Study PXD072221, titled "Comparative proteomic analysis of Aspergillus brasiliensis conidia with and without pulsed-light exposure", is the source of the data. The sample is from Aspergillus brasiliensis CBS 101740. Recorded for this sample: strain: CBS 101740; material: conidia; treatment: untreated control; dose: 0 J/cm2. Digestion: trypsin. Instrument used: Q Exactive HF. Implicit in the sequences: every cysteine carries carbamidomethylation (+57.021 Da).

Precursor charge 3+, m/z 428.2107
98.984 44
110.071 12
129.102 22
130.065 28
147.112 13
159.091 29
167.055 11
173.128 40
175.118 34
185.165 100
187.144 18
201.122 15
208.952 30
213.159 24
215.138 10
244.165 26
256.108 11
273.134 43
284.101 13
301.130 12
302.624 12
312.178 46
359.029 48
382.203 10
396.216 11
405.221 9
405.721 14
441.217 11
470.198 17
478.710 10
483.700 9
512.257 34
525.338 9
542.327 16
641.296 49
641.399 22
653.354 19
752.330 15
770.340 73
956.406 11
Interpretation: VINWEEAEHR, 0.99
PTMs: none; Chemical formula: C56H83N17O18; Theoretical neutral mass: 1281.6102 Da; Share of listed intensity explained: 53%; Backbone bonds with an ion: 8 of 9; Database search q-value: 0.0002; Source protein: Superoxide dismutase (ASPBRDRAFT_39460, A0A1L9URV2); Organism: Aspergillus brasiliensis; Precursor neutral mass: 1281.610 Da; Stretches of unproven order: V1-I2
Annotation:
110.071	imm H
159.091	imm W
175.118	y1
185.165	a2
213.159	b2
273.134	internal NW-CO
301.130	internal NW
312.178	y2
441.217	y3
470.198	y7-NH3 2+
478.710	y7 2+
512.257	y4
641.296	y5
752.330	y6-H2O
770.340	y6
956.406	y7